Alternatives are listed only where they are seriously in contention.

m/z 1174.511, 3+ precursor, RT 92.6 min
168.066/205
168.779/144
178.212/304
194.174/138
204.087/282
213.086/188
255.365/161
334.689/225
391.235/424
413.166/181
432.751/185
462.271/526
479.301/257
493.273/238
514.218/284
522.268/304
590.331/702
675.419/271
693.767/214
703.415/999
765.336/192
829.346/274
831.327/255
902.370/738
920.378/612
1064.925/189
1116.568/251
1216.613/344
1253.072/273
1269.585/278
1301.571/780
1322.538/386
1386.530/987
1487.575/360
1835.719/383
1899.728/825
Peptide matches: {"C[Carbamidomethyl]SGTEGSVAAPPPVAQLPDAETPSEEDC[Carbamidomethyl]M[Oxidation]FGNGK": "60%"}
Neutral mass: 3520.511 Da
Peaks accounted for: 522.268 is y5; 829.346 is y7; 1386.530 is y12; 693.767 is y12++; 1487.575 is y13; 1899.728 is y17; 1301.571 is y24++; 920.378 is b10; 765.336 is y7-CH4SO; 1322.538 is y12-CH4SO; 1269.585 is y24-CH4SO++; 831.327 is b9-H2O; 902.370 is b10-H2O; 213.086 is internal PD; 391.235 is internal PPPV; 413.166 is internal PDAE; 462.271 is internal PPPVA; 493.273 is internal PPVAQ; 514.218 is internal PDAET; 590.331 is internal PPPVAQ

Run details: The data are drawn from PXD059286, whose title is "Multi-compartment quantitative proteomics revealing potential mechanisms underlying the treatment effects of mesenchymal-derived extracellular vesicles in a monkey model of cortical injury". The sample was sourced from Macaca mulatta. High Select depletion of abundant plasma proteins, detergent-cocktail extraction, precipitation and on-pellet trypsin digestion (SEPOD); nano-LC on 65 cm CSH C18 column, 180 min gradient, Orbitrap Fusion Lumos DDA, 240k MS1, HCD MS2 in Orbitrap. Sample details: material: depleted plasma; health: cortical injury of primary motor cortex; time: 14 days after injury (before second infusion). Digestion: trypsin. Instrument used: Orbitrap Fusion Lumos. Fragmentation used: HCD.